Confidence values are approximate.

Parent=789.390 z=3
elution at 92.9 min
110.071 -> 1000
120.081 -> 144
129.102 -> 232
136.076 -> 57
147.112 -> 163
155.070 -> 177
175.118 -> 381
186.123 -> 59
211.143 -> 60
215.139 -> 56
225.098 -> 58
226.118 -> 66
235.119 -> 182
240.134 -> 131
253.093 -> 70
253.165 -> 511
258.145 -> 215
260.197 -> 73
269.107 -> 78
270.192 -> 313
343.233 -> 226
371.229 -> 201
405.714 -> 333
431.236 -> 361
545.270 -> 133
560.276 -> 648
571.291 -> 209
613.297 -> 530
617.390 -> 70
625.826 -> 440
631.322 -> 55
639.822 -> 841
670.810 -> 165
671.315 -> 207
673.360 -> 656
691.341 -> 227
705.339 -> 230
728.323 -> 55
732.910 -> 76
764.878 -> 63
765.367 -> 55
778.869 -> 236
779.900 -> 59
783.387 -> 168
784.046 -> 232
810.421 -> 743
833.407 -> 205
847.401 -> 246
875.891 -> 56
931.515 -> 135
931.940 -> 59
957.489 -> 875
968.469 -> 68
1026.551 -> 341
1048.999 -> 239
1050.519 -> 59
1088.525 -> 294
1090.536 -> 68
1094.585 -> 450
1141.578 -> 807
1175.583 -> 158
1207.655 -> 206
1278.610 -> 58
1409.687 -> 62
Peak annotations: 175.12 (y1 +R), 431.24 (y4 +GAQ), 560.28 (y5 +E), 673.36 (y6 +I), 810.42 (y7 +H), 405.71 (y7²⁺), 957.49 (y8 +F), 1088.53 (y9 +M), 613.30 (y10²⁺ +H), 670.81 (y11²⁺ +D), 728.32 (y12²⁺ +D), 931.94 (y15²⁺ +IFF), 1049.00 (y17²⁺ +PH), 270.19 (b2 +IR), 617.39 (b5 +PHI), 1026.55 (b8 +FFD), 1141.58 (b9 +D), 571.29 (b9²⁺), 639.82 (b10²⁺ +H), 1409.69 (b11 +M), 705.34 (b11²⁺), 778.87 (b12²⁺ +F), 847.40 (b13²⁺ +H), 968.47 (b15²⁺ +IE), 253.17 (b2-NH3), 783.39 (precursor-H2O³⁺), 225.10 (internal DH-CO), 235.12 (internal PH), 253.09 (internal DH), 269.11 (internal HM), 110.07 (H immonium), 120.08 (F immonium), 671.32 (y11²⁺+i)
Putative peptide: IRPHIFFDDHMFHIEGAQR - almost certain, 99%
Modified residues: none
Molecular formula: C108H156N32O27S
Explained intensity: 72%
Cleavages seen: 13 of 18
Protein's organism: Homo sapiens

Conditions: Species sampled: Homo sapiens. Experimental condition: material: ejaculated spermatozoa. Digestion protease: trypsin. Fragmentation was carried out by HCD.